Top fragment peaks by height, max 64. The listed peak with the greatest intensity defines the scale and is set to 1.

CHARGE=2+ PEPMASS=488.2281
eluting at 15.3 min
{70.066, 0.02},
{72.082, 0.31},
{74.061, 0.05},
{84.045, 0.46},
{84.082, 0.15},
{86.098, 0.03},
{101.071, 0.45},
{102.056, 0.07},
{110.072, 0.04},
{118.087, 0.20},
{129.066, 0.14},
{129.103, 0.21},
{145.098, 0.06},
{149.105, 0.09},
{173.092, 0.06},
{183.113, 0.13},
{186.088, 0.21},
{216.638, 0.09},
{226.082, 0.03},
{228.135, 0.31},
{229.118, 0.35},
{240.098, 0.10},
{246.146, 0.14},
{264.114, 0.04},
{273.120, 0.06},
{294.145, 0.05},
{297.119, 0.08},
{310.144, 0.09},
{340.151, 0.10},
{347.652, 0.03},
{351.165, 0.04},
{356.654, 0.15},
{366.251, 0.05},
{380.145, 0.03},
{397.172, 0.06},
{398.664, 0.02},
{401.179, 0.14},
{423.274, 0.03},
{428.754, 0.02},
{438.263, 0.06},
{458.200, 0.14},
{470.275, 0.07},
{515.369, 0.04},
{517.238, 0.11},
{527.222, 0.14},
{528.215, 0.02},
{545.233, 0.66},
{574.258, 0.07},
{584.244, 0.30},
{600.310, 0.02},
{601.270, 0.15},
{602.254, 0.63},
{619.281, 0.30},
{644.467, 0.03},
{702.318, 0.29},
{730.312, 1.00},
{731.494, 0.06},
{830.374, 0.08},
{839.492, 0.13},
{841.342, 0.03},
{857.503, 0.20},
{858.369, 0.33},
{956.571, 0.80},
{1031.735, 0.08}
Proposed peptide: REDGSGQQV [0.99]
PTMs: none | Formula: C37H62N14O17 | Monoisotopic mass: 974.4417 Da | Error: -0.1 ppm | Intensity explained: 64% | Bond coverage: 6 of 8 | Protein match: Nesprin-2 (SYNE2, Q8WXH0) | Measured neutral mass: 974.442 Da | Residues whose order the peaks leave open: R1-D3
Annotation:
730.31	b7
545.23	b5
602.25	b6
84.05	immonium E-H2O
101.07	immonium Q
229.12	y2-NH3
858.37	b8
228.14	y2-H2O
72.08	immonium V
584.24	b6-H2O
702.32	a7
186.09	int(GQ)
118.09	y1
356.65	b7-H2O^2
527.22	b5-H2O
401.18	b3
246.15	y2
458.20	b4
517.24	a5
830.37	a8
102.06	immonium E
574.26	a6
273.12	b5^2
264.11	b5-H2O^2
841.34	b8-NH3

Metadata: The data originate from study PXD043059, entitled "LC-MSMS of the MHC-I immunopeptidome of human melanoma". The sample is from Homo sapiens. These peptides were analyzed without prior protease digestion. Acquisition instrument: orbitrap.